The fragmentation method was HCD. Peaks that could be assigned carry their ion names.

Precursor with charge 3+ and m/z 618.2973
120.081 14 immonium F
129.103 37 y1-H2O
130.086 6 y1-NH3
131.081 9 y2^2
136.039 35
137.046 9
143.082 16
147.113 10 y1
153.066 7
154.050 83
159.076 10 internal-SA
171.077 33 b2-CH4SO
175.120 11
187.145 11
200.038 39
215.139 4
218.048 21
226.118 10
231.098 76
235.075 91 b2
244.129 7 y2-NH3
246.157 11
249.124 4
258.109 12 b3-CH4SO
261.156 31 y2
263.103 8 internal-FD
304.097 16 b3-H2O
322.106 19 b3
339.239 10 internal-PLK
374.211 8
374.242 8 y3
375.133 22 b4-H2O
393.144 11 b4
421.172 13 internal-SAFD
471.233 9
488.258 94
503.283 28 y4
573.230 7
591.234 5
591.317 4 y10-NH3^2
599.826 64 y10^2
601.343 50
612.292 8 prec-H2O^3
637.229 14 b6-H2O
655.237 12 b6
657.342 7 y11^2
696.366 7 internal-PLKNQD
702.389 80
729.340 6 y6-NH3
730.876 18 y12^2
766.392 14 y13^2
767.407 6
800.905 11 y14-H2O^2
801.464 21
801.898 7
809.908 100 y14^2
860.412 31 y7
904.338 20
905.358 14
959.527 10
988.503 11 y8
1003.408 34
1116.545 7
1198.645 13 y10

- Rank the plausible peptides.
  SM(+15.99)SAFDPLKNQDEINK
Assignment confidence: very strong, 99%

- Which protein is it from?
  Protein TFG (TFG, Q92734), residues 164 to 179.

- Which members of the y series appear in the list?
  y1, y2, y3, y4, y7, y8, y10, y11, y12, y13 and y14.

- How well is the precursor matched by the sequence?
  We calculate m/z 618.2964, so the error is +1.5 ppm.

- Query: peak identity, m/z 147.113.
  m/z 147.113 corresponds to y1, i.e. the last residue (K), charge 1+.